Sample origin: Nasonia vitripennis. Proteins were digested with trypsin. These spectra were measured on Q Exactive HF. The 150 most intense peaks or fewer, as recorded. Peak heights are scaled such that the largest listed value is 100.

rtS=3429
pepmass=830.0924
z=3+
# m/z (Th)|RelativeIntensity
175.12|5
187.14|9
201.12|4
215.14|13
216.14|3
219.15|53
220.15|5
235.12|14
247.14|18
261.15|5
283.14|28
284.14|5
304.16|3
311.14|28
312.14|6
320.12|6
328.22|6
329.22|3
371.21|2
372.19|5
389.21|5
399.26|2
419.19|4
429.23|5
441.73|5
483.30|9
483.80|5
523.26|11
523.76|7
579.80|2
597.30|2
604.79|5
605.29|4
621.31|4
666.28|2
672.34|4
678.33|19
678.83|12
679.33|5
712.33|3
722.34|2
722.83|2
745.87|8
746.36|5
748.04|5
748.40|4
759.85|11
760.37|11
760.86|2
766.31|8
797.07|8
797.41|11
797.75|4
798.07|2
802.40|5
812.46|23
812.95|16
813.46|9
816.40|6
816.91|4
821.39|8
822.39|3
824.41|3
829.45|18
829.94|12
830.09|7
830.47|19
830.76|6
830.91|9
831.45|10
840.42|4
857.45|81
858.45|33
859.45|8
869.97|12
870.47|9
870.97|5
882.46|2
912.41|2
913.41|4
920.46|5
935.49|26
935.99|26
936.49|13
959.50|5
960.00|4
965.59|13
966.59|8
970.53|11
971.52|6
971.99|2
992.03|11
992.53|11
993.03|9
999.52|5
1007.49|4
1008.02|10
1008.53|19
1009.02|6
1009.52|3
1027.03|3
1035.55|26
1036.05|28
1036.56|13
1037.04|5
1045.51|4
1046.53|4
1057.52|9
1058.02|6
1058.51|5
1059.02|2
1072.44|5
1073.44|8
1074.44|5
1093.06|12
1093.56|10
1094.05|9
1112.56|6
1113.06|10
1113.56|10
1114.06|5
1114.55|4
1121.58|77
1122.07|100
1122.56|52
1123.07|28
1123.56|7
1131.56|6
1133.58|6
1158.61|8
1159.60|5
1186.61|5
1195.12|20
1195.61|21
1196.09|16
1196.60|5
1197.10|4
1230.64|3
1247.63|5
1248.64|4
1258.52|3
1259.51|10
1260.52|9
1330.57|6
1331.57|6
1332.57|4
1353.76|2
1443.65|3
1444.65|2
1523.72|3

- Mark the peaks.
  261.15 -> y(2)+, 389.21 -> y(3)+, 857.45 -> y(8)+, 429.23 -> y(8)++, 970.53 -> y(9)+, 1133.58 -> y(10)+, 1247.63 -> y(11)+, 959.50 -> y(17)++, 1008.02 -> y(18)++, 311.14 -> b(2)+, 821.39 -> b(6)+, 920.46 -> b(7)+, 1007.49 -> b(8)+, 621.31 -> b(10)++, 678.33 -> b(11)++, 759.85 -> b(12)++, 816.40 -> b(13)++, 1114.55 -> b(19)++, 372.19 -> y(3)-NH3+, 840.42 -> y(8)-NH3+, 882.46 -> y(16)-NH3++, 999.52 -> y(18)-NH3++, 283.14 -> a(2)+, 824.41 -> p-NH3+++, 284.14 -> a(2)+ isotope, 312.14 -> b(2)+ isotope, 678.83 -> b(11)++ isotope, 679.33 -> b(11)++ 2nd isotope, 816.91 -> b(13)++ isotope, 822.39 -> b(6)+ isotope, 858.45 -> y(8)+ isotope, 859.45 -> y(8)+ 2nd isotope, 960.00 -> y(17)++ isotope, 1008.53 -> y(18)++ isotope, 1009.02 -> y(18)++ 2nd isotope, 1009.52 -> y(18)++ 3rd isotope, 1248.64 -> y(11)+ isotope

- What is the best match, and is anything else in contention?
  1. FYYPHLVSPHNYIPANSVQNK: 90%

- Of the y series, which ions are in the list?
  y2, y3, y8, y9, y10, y11, y17 and y18.

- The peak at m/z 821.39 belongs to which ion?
  At m/z 821.39 the ion is b(6)+, which denotes the first 6 residues (FYYPHL), charge 1+.